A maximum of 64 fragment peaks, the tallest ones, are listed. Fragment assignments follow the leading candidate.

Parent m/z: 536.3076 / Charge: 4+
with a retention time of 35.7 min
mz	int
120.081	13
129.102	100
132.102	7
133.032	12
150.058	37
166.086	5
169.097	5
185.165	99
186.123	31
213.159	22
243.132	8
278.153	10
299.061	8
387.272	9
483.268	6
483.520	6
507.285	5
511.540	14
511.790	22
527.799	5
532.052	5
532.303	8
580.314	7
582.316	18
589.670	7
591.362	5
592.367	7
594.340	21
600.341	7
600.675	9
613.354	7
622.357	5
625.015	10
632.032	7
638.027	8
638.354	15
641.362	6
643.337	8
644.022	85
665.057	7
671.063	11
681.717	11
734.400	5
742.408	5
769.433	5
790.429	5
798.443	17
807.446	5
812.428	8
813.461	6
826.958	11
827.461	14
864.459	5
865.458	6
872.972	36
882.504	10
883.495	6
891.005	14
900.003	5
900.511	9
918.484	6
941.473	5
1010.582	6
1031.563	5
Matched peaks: y1 +M = 150.058, y2 +K = 278.153, y7 = 790.429, y8 +Q = 918.484, y9 +L = 1031.563, y10++ +Q = 580.314, y16++ = 872.972, y16+++ = 582.316, y17+++ +K = 625.015, y18+++ +G = 644.022, y18++++ = 483.268, y19+++ +I = 681.717, y19++++ = 511.540, b2 +VI = 213.159, b7 = 641.362, b8 +T = 742.408, b17++ = 883.495, b18+++ +V = 622.357, b19+++ +K = 665.057, y9-H2O++ = 507.285, y16-NH3++ = 864.459, a2 = 185.165, p-NH3++++ = 532.052, internal-GK = 186.123, y18++++ iso1 = 483.520, y19++++ iso1 = 511.790, p-NH3++++ iso1 = 532.303
Ranking:
1. VIGKGGETIKQLQERAGVKM [99%]
Modifications: none; Molecular formula: C92H164N28O28S; Monoisotopic mass: 2141.1991 Da; Mass error: +1.0 ppm; Neutral mass: 2141.201 Da; Specificity: one end was not made by the enzyme

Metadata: The origin of the sample is Homo sapiens. Recorded for this sample: strain: HEK 293T; extract: chymotrypsin digest. Protein cleavage by chymotrypsin. Instrument used: Q Exactive. Fragmentation used: HCD.